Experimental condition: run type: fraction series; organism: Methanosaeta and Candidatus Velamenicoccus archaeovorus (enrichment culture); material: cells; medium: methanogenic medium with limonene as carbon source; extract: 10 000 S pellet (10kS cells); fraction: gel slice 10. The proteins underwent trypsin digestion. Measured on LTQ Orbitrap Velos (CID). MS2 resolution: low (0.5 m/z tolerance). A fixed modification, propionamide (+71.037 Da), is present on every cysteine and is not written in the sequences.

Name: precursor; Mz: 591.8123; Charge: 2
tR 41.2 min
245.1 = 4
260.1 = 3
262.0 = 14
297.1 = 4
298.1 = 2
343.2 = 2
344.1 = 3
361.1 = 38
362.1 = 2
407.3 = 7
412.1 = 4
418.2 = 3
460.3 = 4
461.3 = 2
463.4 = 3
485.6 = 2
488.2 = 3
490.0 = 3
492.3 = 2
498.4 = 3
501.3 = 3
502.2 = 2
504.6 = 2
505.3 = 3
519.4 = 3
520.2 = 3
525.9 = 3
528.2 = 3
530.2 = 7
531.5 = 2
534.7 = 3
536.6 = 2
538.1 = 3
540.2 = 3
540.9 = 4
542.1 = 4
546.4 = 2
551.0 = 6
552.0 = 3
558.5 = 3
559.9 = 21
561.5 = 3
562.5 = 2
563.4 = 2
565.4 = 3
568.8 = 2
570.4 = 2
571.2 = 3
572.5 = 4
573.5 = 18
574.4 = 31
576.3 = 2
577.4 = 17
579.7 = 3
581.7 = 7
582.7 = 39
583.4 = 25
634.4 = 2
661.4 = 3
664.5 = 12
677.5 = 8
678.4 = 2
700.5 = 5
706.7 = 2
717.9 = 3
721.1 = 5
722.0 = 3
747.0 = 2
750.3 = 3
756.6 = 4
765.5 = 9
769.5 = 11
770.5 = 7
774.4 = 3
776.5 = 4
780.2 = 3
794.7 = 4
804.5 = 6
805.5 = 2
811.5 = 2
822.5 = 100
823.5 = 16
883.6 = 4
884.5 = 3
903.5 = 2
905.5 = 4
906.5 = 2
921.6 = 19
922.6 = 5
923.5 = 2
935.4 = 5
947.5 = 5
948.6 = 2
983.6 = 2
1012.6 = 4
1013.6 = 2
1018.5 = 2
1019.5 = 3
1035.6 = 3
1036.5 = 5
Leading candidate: M[Oxidation]NVGTSGLFLK
Conf.: firm, 99%
Modified residues: oxidation on M1
Elemental formula: C52H87N13O16S
Share of listed intensity explained: 49%
Bonds covered: 9 of 10
Annotated peaks: 260.1 y2 +LK; 407.3 y3 +F; 577.4 y5 +GL; 664.5 y6 +S; 765.5 y7 +T; 822.5 y8 +G; 921.6 y9 +V; 1035.6 y10 +N; 262.0 b2 +M[Oxidation]N; 361.1 b3 +V; 418.2 b4 +G; 776.5 b8; 1036.5 b10 +FL; 804.5 y8-18; 903.5 y9-18; 245.1 b2-17; 343.2 b3-18; 344.1 b3-17; 501.3 b5-18; 905.5 b9-18; 1019.5 b10-17; 582.7 parent-18(2+); 362.1 b3 iso1; 823.5 y8 iso1; 906.5 b9-18 iso1; 922.6 y9 iso1